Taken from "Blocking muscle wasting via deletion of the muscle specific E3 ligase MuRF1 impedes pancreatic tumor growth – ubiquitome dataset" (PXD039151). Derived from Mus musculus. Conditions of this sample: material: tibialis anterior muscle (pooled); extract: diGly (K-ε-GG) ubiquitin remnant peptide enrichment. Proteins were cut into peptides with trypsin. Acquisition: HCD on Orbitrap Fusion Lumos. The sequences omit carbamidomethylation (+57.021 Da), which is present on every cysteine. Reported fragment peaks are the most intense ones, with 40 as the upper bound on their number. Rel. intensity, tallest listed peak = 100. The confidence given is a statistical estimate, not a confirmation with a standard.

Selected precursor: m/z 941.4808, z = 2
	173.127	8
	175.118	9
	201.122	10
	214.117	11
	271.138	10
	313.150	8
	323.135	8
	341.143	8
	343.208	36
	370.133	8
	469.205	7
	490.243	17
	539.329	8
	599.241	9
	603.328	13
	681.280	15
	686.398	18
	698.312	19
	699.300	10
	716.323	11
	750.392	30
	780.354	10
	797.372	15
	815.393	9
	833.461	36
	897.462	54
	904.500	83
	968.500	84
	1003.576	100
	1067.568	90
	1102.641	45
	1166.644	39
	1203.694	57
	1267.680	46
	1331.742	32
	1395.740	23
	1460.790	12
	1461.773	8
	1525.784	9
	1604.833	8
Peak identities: [(173.13, "int TV-CO"), (175.12, "y1"), (201.12, "int TV"), (214.12, "b2"), (271.14, "b3"), (341.14, "b4-NH3"), (343.21, "y3"), (469.21, "b5-H2O"), (490.24, "y4"), (539.33, "y5-CH4SO"), (603.33, "y5"), (686.40, "y6-CH4SO"), (698.31, "b7-H2O"), (699.30, "b7-NH3"), (716.32, "b7"), (750.39, "y6"), (797.37, "b8-H2O"), (815.39, "b8"), (833.46, "y7-CH4SO"), (897.46, "y7"), (904.50, "y8-CH4SO"), (968.50, "y8"), (1003.58, "y9-CH4SO"), (1067.57, "y9"), (1102.64, "y10-CH4SO"), (1166.64, "y10"), (1267.68, "y11"), (1331.74, "y12-CH4SO"), (1395.74, "y12"), (1460.79, "y13-CH4SO"), (1604.83, "y15-CH4SO")]
Suggested sequence: VNGSEQTVVAFFIM(+15.99)PAR [99%]
PTMs: oxidation on M14; Elemental formula: C84H132N22O25S; Monoisotopic mass: 1880.9455 Da; Mass error: +0.8 ppm; Protein: Glycogen [starch] synthase, muscle (Gys1, Q9Z1E4); Residues: 355-371; Order taken from the database: V1-N2, S4-E5, P15-A16